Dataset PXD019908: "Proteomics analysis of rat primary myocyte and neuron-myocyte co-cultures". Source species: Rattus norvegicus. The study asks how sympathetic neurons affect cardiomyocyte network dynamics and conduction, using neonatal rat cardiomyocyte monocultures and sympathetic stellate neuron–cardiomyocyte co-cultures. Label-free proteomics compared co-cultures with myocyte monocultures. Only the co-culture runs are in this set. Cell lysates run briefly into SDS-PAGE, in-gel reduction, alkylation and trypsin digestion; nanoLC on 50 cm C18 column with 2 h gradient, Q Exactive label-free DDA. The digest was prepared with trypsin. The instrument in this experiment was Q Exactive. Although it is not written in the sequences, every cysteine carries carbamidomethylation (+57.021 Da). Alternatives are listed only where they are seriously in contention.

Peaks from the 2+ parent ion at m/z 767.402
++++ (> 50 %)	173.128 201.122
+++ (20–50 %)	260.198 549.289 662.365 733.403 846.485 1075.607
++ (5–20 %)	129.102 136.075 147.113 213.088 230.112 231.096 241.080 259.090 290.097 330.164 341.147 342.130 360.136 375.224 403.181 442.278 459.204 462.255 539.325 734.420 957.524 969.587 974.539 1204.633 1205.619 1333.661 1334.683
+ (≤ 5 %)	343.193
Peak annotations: 147.11 -> y1, 260.20 -> y2, 375.22 -> y3, 462.26 -> y4, 549.29 -> y5, 662.37 -> y6, 733.40 -> y7, 846.49 -> y8, 974.54 -> y9, 1075.61 -> y10, 1204.63 -> y11, 1333.66 -> y12, 201.12 -> b2, 330.16 -> b3, 459.20 -> b4, 129.10 -> y1-18, 957.52 -> y9-17, 173.13 -> a2, 213.09 -> int. ET-18, 230.11 -> int. TQ, 231.10 -> int. ET, 241.08 -> int. EE-18, 259.09 -> int. EE, 290.10 -> int. SSD, 342.13 -> int. EET-18, 343.19 -> int. TQL, 360.14 -> int. EET, 403.18 -> int. LSSD
ID: SLEETQLALSSDLK (confidence 0.99)
Modified residues: none; Calculated monoisotopic mass: 1532.7934 Da; Matched intensity: 87%; Backbone bonds with an ion: 12 of 13; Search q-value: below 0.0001; From protein: Cytoskeleton-associated protein 4 (Ckap4, D3ZH41); Measured neutral mass: 1532.789 Da; Order not fixed by the main ion series: S1-L2